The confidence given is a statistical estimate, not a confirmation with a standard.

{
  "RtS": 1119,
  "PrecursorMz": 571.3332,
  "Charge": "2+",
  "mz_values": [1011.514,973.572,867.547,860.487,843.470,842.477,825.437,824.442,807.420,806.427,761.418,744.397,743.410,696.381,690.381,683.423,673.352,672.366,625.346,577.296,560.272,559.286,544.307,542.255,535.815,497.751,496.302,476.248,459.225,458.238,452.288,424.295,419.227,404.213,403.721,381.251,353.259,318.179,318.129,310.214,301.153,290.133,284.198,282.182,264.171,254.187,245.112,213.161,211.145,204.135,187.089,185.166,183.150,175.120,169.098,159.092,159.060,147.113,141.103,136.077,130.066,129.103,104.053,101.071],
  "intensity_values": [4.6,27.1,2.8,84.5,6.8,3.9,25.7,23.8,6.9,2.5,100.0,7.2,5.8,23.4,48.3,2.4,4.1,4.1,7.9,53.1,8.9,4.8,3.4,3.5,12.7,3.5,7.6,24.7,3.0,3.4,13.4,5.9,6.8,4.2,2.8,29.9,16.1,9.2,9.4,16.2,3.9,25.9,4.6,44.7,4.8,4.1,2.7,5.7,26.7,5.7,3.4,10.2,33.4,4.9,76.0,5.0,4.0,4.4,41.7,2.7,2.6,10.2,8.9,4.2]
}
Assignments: {"129.103": "y(1)-18", "141.103": "a(2)", "147.113": "y(1)", "169.098": "b(2)", "183.150": "int PI-28", "185.166": "int IV-28", "204.135": "y(2)", "211.145": "int PI", "213.161": "int IV", "254.187": "a(3)", "264.171": "b(3)-18", "282.182": "b(3)", "284.198": "int IVA", "301.153": "y(3)-17", "310.214": "int PIV", "318.179": "y(3)", "353.259": "a(4)", "381.251": "b(4)", "419.227": "y(4)", "424.295": "a(5)", "452.288": "b(5)", "458.238": "y(5)-18", "459.225": "y(5)-17", "476.248": "y(5)", "535.815": "y(11)^2+", "559.286": "y(6)-18", "560.272": "y(6)-17", "577.296": "y(6)", "672.366": "y(7)-18", "673.352": "y(7)-17", "690.381": "y(7)", "743.410": "y(8)-18", "744.397": "y(8)-17", "761.418": "y(8)", "842.477": "y(9)-18", "860.487": "y(9)", "973.572": "y(10)"}
Best hit: APIVAITGTNGK
Match confidence: 0.99
Modifications: none | Elemental formula: C50H88N14O16 | Calculated mass: 1140.6503 Da | Error: +1.4 ppm | Matched intensity: 79% | Bond coverage: 11 of 11
Probable co-eluting peptide: MWQAEAHIR, 2+, precursor 571.28. Ions: y(1) 175.120, b(2) 318.129, y(4) 496.302, y(5) 625.346, y(6) 696.381, y(7) 824.442

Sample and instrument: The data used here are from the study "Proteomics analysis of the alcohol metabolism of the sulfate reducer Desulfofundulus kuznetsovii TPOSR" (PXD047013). Species of origin: Desulfofundulus sp. TPOSR. Conditions of this sample: strain: TPOSR (DSM 110707); genome: GCF_011393055.1; material: cells; treatment: lactate (20 mM) as electron donor; time: mid-exponential phase. The peptides result from digestion with trypsin. Instrument: Orbitrap Exploris 480 (fragmentation by HCD).